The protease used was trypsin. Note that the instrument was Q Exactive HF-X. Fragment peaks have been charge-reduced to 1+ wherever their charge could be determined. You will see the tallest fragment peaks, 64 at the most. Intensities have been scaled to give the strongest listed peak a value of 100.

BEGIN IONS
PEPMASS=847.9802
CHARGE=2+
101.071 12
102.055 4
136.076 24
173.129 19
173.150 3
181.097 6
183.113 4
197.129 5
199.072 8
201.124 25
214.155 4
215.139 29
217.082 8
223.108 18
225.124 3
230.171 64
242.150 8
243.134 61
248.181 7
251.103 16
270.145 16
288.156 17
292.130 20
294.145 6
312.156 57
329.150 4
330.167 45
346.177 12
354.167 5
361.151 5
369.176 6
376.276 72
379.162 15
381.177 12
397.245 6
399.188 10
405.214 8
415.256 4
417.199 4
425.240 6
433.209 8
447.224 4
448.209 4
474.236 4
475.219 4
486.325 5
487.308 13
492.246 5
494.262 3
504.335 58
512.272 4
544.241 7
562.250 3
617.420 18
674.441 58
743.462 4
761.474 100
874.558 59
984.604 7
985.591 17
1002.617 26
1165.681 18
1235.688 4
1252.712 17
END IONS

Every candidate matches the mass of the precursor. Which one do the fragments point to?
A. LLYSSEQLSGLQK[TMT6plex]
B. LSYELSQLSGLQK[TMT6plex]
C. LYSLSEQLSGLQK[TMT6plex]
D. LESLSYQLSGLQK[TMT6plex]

LESLSYQLSGLQK[TMT6plex], option D.

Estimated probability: 0.99
Peak annotations:
y5 761.474
y1 376.276
whole tag 230.171
b2 243.134
y6 874.558
y2 504.335
y4 674.441
b3-H2O 312.156
b3 330.167
a2 215.139
y7 1002.617
internal SL 201.124
imm. Y 136.076
internal YQ 292.130
internal SL-CO 173.129
y3 617.420
y8 1165.681
internal SY-CO 223.108
y9 1252.712
y7-NH3 985.591
internal SLS 288.156
internal SY 251.103
internal SLS-H2O 270.145
internal SYQ 379.162
y2-NH3 487.308
imm. Q 101.071
internal ES-H2O 199.072
internal QL 242.150
internal ES 217.082
internal YQL 405.214
y7-H2O 984.604
b4-H2O 425.240
internal SYQ-H2O 361.151
internal LSYQ 492.246
y2-H2O 486.325
internal QL-CO 214.155
internal ESLS 417.199
internal SL-H2O 183.113
y9-NH3 1235.688
imm. E 102.055
b5-H2O 512.272
y5-H2O 743.462
b2-H2O 225.124